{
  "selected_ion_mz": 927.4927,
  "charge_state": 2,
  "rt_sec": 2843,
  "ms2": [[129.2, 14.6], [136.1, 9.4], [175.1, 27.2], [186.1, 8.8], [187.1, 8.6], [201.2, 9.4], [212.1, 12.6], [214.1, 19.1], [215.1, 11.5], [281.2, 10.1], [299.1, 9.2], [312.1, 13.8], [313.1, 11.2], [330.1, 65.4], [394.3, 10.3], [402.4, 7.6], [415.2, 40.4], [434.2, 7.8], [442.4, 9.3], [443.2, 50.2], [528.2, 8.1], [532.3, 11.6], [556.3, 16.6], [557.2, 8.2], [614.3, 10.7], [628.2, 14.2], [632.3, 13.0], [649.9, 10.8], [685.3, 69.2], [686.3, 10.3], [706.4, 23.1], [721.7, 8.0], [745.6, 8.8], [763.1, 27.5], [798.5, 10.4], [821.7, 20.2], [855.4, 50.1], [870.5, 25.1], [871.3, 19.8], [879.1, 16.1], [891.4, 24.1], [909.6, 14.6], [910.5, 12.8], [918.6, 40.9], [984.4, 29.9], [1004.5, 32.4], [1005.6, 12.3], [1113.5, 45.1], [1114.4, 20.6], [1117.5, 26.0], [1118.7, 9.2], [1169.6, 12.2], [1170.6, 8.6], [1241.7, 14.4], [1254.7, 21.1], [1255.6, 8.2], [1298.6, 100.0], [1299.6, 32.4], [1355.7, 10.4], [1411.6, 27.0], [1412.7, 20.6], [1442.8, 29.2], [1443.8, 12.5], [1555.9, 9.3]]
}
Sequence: LSLEIEGKWYPLSYR (0.50); LSLIEEGKWYPLSYR (0.25)
The peaks leave doubt about the order of one residue pair.
Neutral mass: 1852.971 Da
Ion assignments, taking the likeliest candidate: 136.1 (immonium Y); 175.1 (y(1)); 201.2 (b(2)); 415.2 (a(4)); 443.2 (b(4)); 528.2 (a(5)); 556.3 (b(5)); 557.2 (b(5) isotope); 685.3 (b(6)); 686.3 (b(6) isotope); 706.4 (y(11)++ or b(12)-H2O++); 798.5 (y(6)); 870.5 (b(8)); 918.6 (precursor-H2O++); 984.4 (y(7)); 1169.6 (y(9)); 1170.6 (y(9) isotope); 1298.6 (y(10)); 1299.6 (y(10) isotope); 1411.6 (y(11))

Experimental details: Proteins were digested with trypsin. Tandem mass spectra were obtained on Orbitrap Fusion by means of HCD fragmentation. MS2 resolution: low (0.5 m/z tolerance).